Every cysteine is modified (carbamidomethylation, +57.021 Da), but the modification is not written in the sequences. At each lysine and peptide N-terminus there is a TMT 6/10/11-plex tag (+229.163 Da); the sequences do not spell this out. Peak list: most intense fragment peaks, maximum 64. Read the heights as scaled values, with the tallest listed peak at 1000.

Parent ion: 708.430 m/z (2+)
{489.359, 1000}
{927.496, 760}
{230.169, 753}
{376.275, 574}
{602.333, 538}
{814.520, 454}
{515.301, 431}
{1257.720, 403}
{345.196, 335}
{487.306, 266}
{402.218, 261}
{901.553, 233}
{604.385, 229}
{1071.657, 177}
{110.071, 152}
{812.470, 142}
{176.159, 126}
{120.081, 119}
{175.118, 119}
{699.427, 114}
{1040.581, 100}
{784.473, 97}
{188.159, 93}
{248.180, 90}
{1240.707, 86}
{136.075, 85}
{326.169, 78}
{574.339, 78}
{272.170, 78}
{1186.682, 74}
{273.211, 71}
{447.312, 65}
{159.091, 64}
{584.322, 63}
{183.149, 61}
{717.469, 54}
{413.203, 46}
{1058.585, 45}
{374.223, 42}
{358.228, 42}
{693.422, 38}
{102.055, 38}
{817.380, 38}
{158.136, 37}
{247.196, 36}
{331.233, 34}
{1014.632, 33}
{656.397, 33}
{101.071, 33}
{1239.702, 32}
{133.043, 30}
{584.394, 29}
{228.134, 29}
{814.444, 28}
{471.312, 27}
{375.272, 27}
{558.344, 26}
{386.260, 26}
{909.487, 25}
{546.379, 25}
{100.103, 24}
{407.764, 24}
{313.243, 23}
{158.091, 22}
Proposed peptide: DGLSPIDIK
Assignment confidence: 99%
Chemical formula: C58[13C]8H112N12[15N]2O19 | Theoretical neutral mass: 1414.8437 Da | Intensity explained: 74% | Cleavages seen: 8 of 8 | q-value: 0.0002 | From protein: Metalloendopeptidase (NEMVEDRAFT_v1g63052, A7S1T1) | Location: 181-189 | Taxon: Nematostella vectensis | Order taken from the database: none
Peak labels: 376.28 is y1 | 489.36 is y2 | 604.39 is y3 | 717.47 is y4 | 814.52 is y5 | 407.76 is y5^2 | 901.55 is y6 | 1014.63 is y7 | 1071.66 is y8 | 345.20 is b1 | 402.22 is b2 | 515.30 is b3 | 602.33 is b4 | 812.47 is b6 | 927.50 is b7 | 1040.58 is b8 | 584.32 is b4-H2O | 909.49 is b7-H2O | 374.22 is a2 | 487.31 is a3 | 574.34 is a4 | 784.47 is a6 | 699.43 is precursor-H2O^2 | 326.17 is int(PID) | 413.20 is int(SPID) | 230.17 is intact tag

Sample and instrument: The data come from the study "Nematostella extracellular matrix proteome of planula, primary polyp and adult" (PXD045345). The specimen is from Nematostella vectensis. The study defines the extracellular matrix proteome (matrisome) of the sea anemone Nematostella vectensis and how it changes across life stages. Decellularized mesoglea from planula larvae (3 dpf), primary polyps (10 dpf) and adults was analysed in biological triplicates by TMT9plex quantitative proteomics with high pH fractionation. Digestion enzyme: trypsin. These spectra were measured on Q Exactive.